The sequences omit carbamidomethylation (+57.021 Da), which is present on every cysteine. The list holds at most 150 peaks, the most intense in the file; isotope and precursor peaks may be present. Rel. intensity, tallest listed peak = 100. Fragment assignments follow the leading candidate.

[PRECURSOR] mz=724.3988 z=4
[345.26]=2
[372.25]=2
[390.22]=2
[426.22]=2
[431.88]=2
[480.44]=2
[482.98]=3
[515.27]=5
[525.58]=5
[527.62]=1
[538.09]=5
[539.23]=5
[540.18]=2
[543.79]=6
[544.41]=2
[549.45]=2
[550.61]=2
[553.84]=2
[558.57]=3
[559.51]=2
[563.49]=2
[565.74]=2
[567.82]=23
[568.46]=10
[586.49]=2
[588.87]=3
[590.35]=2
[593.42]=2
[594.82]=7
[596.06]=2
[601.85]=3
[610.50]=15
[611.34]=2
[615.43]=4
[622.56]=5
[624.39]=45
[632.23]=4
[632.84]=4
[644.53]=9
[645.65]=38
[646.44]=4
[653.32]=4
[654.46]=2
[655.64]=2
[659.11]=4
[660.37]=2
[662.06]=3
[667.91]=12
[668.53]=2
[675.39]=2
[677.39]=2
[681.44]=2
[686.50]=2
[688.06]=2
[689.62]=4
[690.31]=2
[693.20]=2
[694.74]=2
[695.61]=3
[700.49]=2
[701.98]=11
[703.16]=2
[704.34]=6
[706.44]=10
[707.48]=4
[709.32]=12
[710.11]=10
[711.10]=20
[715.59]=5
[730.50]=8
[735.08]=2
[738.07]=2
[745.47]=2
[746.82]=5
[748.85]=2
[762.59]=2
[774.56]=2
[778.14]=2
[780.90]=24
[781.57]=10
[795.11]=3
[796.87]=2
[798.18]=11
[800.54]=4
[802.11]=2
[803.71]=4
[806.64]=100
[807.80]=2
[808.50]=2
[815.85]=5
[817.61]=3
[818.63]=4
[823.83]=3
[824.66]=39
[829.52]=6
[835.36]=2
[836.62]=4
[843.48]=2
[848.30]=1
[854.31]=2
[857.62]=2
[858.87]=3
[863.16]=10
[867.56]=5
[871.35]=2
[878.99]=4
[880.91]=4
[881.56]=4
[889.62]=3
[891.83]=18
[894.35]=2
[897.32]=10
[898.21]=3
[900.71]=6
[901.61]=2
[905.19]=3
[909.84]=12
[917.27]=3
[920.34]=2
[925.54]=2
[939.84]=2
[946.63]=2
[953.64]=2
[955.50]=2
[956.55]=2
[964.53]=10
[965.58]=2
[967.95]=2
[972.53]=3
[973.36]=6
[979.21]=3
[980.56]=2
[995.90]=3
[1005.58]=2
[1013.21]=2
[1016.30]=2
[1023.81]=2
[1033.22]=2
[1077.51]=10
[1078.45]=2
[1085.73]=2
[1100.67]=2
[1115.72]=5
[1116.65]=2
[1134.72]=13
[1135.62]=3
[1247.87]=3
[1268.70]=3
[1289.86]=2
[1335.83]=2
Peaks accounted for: 567.82 is b10^2, 624.39 is b11^2, 644.53 is y20^3, 645.65 is y13^2, 667.91 is b12^2, 701.98 is y14^2, 706.44 is b6, 707.48 is b6 iso1, 730.50 is y8, 780.90 is y16^2, 824.66 is y17^2, 867.56 is y9, 909.84 is y19^2, 964.53 is b8, 965.58 is b8 iso1, 980.56 is y10, 1077.51 is b9, 1078.45 is b9 iso1, 1134.72 is b10, 1135.62 is b10 iso1
Candidate: LGFKEMEEIGLSTGLPLVLHGGTGIPTK (prob. 0.99)
Chemical formula: C131H216N32O39S; Error: +1.3 ppm; Cleavages seen: 11 of 27; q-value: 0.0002; Source protein: Fructose-bisphosphate aldolase (fba, P67477); Species: Staphylococcus aureus; Observed mass: 2893.566 Da; Order not fixed by the main ion series: L1-M6, T13-G14, P16-V18, G21-K28

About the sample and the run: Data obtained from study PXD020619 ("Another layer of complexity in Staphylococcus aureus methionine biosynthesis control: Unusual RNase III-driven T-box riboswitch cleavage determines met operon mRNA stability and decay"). In terms of species, the sample is from Staphylococcus aureus subsp. aureus str. Newman. The enzyme used for digestion was trypsin. Fragmentation by CID. Fragments were measured at unit resolution, so match them within 0.5 m/z.